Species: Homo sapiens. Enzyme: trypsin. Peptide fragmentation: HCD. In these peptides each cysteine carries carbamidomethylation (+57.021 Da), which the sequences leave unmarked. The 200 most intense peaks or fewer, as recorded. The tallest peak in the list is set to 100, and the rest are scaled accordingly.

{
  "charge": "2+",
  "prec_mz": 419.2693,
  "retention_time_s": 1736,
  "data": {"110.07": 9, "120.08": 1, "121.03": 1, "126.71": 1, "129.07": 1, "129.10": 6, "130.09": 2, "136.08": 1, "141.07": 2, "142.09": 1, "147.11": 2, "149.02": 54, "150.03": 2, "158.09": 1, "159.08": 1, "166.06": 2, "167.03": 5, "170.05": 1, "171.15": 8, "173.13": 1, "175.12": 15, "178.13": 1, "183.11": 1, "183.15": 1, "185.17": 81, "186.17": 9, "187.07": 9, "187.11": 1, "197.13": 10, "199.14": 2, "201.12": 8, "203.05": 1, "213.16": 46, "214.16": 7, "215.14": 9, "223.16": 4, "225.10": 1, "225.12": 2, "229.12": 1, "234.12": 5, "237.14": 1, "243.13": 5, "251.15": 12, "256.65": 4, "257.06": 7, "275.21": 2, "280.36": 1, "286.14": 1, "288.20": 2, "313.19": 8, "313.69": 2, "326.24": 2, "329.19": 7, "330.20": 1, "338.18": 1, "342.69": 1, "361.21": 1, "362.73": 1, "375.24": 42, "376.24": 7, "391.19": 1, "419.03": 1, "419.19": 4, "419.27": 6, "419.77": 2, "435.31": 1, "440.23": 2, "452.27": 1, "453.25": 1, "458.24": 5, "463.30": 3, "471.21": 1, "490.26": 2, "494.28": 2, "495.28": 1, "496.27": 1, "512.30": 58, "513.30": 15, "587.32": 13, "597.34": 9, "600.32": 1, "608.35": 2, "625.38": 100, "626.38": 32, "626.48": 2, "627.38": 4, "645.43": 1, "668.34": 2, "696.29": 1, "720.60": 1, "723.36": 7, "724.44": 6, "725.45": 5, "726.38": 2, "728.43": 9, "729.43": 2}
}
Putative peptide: LVLHSIR - confident
Elemental formula: C38H68N12O9; Precursor error: +1.0 ppm; Share of listed intensity explained: 68%; Bond coverage: 6 of 6; Protein match: Nephrocystin-3 (NPHP3, Q7Z494); Residues: 750-756; Stretches of unproven order: none
Annotated peaks: immonium H = 110.07; y1-17 = 158.09; internal-SI-28 = 173.13; y1 = 175.12; internal-SI-18 = 183.11; a2 = 185.17; a2 iso1 = 186.17; internal-SI = 201.12; b2 = 213.16; b2 iso1 = 214.16; internal-LH-28 = 223.16; internal-HS = 225.10; internal-LH = 251.15; y4^2 = 256.65; y2 = 288.20; y5^2 = 313.19; y5^2 iso1 = 313.69; b3 = 326.24; internal-LHS = 338.18; y6^2 = 362.73; y3 = 375.24; y3 iso1 = 376.24; prec^2 = 419.27; prec^2 iso1 = 419.77; a4 = 435.31; b4 = 463.30; y4-18 = 494.28; y4 = 512.30; y4 iso1 = 513.30; y5-17 = 608.35; y5 = 625.38; y5 iso1 = 626.38; y5 iso2 = 627.38; y6 = 724.44; y6 iso1 = 725.45